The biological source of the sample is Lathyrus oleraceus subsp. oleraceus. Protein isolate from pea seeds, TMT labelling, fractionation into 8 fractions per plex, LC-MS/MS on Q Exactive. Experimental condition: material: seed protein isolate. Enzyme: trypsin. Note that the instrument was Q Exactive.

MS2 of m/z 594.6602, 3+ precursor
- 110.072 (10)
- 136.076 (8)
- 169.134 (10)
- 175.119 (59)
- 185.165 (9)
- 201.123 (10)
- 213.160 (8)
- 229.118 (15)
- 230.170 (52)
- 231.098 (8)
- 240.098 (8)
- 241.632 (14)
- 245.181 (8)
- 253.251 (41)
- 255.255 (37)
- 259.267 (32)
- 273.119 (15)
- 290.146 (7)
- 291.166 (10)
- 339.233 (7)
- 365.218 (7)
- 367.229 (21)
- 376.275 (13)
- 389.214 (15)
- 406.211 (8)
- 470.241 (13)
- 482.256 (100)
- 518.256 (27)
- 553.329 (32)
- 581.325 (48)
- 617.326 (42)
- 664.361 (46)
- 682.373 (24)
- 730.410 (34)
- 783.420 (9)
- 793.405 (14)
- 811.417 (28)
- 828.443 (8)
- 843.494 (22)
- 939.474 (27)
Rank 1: [+229.1629]-HDVTEQLLVEVDR, firm
Monoisotopic mass: 1780.9522 Da; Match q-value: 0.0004; Protein: UDP-glucuronate decarboxylase (KIW84_057832, A0A9D4X711); Residues: 88-100; Neutral mass: 1780.959 Da; Stretches of unproven order: none
Peaks accounted for: immonium H 110.072 | y1 175.119 | int LV-CO 185.165 | int VT 201.123 | int LV 213.160 | int VE 229.118 | whole tag 230.170 | int TE 231.098 | b2^2 241.632 | y2-NH3 273.119 | y2 290.146 | b3^2 291.166 | a1 339.233 | b1 367.229 | y3 389.214 | b5^2 406.211 | b6^2 470.241 | b2 482.256 | y4 518.256 | a3 553.329 | b3 581.325 | y5 617.326 | b4-H2O 664.361 | b4 682.373 | y6 730.410 | a5 783.420 | b5-H2O 793.405 | b5 811.417 | y7 843.494 | b6 939.474